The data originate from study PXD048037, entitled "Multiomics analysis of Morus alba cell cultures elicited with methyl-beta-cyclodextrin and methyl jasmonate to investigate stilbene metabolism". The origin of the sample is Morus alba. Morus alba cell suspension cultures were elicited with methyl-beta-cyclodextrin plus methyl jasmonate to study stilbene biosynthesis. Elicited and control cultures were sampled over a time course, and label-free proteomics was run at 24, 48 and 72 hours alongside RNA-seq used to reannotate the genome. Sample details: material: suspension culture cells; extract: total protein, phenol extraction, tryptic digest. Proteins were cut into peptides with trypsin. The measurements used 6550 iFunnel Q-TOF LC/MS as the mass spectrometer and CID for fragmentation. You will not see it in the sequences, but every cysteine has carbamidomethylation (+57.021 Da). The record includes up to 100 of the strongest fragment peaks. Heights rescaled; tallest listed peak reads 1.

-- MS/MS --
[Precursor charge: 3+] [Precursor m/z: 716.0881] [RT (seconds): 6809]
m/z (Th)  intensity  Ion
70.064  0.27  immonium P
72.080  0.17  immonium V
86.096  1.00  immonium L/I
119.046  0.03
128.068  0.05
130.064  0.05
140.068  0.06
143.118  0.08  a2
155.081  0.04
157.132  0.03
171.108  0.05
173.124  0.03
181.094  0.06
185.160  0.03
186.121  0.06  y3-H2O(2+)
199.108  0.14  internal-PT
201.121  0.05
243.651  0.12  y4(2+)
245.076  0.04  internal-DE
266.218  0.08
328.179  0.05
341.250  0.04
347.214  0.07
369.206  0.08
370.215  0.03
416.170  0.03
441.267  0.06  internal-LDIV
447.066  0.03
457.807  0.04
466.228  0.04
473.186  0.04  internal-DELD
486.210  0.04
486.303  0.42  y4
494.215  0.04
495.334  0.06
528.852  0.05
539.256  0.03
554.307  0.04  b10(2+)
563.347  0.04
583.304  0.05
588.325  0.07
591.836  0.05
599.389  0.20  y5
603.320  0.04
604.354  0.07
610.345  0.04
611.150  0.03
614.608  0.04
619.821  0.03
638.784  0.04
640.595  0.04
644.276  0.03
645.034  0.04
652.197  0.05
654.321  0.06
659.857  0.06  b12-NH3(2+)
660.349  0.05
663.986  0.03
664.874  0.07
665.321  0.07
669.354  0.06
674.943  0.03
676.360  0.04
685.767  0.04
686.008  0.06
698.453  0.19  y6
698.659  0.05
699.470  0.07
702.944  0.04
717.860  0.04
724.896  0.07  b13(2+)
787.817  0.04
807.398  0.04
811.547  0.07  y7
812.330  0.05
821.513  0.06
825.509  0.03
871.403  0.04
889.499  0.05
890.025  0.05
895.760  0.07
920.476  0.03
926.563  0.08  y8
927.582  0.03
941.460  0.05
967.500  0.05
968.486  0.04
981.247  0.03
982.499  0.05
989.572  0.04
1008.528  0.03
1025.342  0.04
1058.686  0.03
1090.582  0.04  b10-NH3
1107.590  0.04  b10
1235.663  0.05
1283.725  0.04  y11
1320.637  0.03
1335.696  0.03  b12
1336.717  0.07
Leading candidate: VAPTPLLK[+43.0058]DELDIVIPTIR (very low, 35%)
Precursor neutral mass: 2145.242 Da